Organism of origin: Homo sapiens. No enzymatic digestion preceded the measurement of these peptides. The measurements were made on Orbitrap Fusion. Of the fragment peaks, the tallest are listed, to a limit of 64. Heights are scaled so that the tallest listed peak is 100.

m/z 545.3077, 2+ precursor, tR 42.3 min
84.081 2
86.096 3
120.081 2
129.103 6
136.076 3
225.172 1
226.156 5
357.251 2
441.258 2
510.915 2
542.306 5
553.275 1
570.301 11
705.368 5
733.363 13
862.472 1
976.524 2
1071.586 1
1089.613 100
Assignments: 84.081 -> immonium K-NH3, 86.096 -> immonium L/I, 136.076 -> immonium Y, 357.251 -> y3, 441.258 -> b4, 542.306 -> a5, 553.275 -> b5-NH3, 570.301 -> b5, 705.368 -> a6, 733.363 -> b6, 1089.613 -> p
Likeliest peptide: RLGNEYPKL 90%
Mods: none
Precursor mass error: +2.8 ppm
Intensity explained: 88%
Bonds covered: 3 of 8
Protein match: M-phase inducer phosphatase 1 (CDC25A, P30304)
Location: 450-458
Species: Homo sapiens
Measured neutral mass: 1088.601 Da
Residues whose order the peaks leave open: R1-N4, P7-L9